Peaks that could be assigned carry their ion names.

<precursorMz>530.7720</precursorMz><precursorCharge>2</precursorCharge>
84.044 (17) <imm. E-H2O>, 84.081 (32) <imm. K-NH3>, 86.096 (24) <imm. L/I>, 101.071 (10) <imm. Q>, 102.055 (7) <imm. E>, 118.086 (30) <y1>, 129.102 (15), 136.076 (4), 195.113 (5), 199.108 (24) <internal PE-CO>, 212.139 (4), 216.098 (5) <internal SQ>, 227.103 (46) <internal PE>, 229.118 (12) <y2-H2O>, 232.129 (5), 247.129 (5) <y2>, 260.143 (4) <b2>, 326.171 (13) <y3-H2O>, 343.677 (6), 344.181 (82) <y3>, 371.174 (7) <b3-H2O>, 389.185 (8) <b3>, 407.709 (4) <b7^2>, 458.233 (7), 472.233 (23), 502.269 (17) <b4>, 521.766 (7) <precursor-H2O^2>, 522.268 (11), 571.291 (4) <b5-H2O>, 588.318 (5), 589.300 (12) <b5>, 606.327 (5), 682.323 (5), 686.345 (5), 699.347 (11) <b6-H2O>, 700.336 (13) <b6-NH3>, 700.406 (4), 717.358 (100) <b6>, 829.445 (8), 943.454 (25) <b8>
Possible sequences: {"KMELSQPEV": "very high"}
Modifications: none | Chemical formula: C45H77N11O16S | Monoisotopic mass: 1059.5270 Da | Cleavages seen: 7 of 8 | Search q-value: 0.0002 | Source protein: Protein mono-ADP-ribosyltransferase PARP4 (PARP4, Q9UKK3) | Position in protein: 1249-1257 | Residues the ladder does not order: K1-M2

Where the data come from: The specimen is from Homo sapiens. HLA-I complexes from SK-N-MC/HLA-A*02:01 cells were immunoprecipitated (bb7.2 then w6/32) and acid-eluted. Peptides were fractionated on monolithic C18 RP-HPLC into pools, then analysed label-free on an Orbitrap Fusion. Conditions of this sample: run type: fraction series; strain: SK-N-MC expressing HLA-A*02:01; material: cells; health: Ewing sarcoma; treatment: interferon gamma; dose: 100 IU/mL; time: 24 h; extract: HLA class I peptides (bb7.2 immunoprecipitation); fraction: 5. Prep note: protease digestion skipped. Run on Orbitrap Fusion, fragmented with HCD.